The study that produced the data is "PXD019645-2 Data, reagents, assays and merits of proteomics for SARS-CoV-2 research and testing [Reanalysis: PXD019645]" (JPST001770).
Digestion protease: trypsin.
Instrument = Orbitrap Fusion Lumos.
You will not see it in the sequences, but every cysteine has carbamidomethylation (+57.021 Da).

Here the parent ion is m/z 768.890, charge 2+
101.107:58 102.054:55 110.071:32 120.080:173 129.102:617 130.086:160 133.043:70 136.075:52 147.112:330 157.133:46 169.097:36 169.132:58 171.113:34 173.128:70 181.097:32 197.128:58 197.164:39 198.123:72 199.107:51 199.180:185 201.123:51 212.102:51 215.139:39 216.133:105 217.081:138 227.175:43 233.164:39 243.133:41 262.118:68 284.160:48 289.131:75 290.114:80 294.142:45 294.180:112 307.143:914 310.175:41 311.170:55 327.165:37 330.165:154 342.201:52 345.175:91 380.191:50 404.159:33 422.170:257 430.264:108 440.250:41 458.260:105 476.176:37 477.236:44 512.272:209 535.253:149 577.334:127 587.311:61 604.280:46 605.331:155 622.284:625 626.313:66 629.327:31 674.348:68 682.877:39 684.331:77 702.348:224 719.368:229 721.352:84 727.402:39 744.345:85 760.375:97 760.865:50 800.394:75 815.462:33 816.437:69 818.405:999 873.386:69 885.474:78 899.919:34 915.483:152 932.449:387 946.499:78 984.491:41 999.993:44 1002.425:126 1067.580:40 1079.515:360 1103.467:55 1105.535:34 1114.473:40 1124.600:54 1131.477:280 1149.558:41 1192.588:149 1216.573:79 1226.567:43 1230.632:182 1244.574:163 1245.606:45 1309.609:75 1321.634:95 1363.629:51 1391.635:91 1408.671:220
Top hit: KSELFNPVSLDCK
Estimated confidence: confident
Close rivals: none close
Mods: only the fixed ones
Share of listed intensity explained: 76%
Labelled peaks: {"y7+": 818.405, "y2+": 307.143, "y5+": 622.284, "y1-H2O+": 129.102, "y8+": 932.449, "y9+": 1079.515, "y1+": 147.112, "y3+": 422.170, "b6+": 719.368, "b6-NH3+": 702.348, "y12+": 1408.671, "internal PVSLD": 512.272, "b11+": 1230.632, "imm(F)": 120.080, "y1-NH3+": 130.086, "b5+": 605.331, "internal SEL": 330.165, "b8+": 915.483, "y10+": 1192.588, "y4+": 535.253, "internal SE": 217.081, "a5+": 577.334, "a4+": 430.264, "b2+": 216.133, "b4+": 458.260, "precursor-NH3++": 760.375, "y11+": 1321.634, "b3+": 345.175, "y12-NH3+": 1391.635, "y6+": 721.352, "y2-NH3+": 290.114, "y7-H2O+": 800.394, "y2-H2O+": 289.131, "b2-H2O+": 198.123, "imm(C(cam))": 133.043, "internal SL-CO": 173.128, "internal FN": 262.118, "b5-H2O+": 587.311, "internal PV": 197.128, "internal PV-CO": 169.132, "a1+": 101.107, "internal NPV": 311.170, "imm(E)": 102.054, "internal NP": 212.102, "b2-NH3+": 199.107, "internal SL": 201.123, "internal PVS": 284.160, "y5-H2O+": 604.280, "internal SELF": 477.236, "b4-H2O+": 440.250, "internal EL": 243.133, "internal EL-CO": 215.139, "b3-H2O+": 327.165, "internal SLDC": 476.176, "y3-H2O+": 404.159}